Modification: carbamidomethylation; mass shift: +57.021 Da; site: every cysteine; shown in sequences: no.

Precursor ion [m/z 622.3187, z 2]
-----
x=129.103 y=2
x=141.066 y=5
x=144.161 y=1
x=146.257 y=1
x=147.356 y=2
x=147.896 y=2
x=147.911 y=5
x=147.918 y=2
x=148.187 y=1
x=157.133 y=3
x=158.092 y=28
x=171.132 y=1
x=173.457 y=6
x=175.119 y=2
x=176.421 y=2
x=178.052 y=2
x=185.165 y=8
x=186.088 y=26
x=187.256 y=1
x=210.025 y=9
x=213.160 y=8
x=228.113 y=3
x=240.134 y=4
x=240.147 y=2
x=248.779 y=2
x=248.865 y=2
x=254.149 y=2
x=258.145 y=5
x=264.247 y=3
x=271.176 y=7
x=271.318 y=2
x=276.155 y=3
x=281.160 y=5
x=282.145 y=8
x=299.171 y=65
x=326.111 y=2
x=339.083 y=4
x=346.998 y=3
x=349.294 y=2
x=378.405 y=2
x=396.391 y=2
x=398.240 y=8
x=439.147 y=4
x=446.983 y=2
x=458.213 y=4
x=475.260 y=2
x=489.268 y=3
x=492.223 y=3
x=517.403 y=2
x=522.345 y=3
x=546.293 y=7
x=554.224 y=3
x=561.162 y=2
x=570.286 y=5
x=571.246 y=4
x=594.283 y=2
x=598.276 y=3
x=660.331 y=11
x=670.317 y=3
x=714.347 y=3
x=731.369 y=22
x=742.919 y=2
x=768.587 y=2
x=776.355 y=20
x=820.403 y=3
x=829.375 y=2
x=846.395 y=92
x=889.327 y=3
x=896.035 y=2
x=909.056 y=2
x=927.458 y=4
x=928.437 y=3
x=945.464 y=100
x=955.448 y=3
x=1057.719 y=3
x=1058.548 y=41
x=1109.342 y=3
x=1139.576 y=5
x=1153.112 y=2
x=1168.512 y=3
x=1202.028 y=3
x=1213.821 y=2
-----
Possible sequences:
1) NALVDANGNVEK, probability 99%
Formula: C51H86N16O20
Theoretical neutral mass: 1242.6204 Da
Mass error: +1.9 ppm
Bonds covered: 8 of 11
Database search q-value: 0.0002
From protein: Elongation factor Ts (tsf, A0A916NYI1)
Residues: 24-35
Protein's organism: Dehalococcoides mccartyi
Neutral mass: 1242.623 Da
Interpreted peaks: 945.464 [y9], 846.395 [y8], 299.171 [b3], 1058.548 [y10], 158.092 [a2], 186.088 [b2], 731.369 [y7], 660.331 [y6], 213.160 [internal-LV], 185.165 [internal-LV-CO], 282.145 [b3-NH3], 398.240 [b4], 546.293 [y5], 271.176 [a3], 258.145 [y2-H2O], 281.160 [b3-H2O], 927.458 [y9-H2O], 928.437 [y9-NH3], 714.347 [y7-NH3], 489.268 [y4], 276.155 [y2], 829.375 [y8-NH3], 129.103 [y1-H2O]

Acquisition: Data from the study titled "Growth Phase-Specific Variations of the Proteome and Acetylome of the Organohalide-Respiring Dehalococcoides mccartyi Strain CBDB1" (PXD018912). Organism: Dehalococcoides mccartyi CBDB1. Conditions of this sample: strain: CBDB1; material: cells; medium: carbonate-buffered synthetic medium with acetate, hydrogen and 1,2,3-trichlorobenzene. Proteins were digested with trypsin.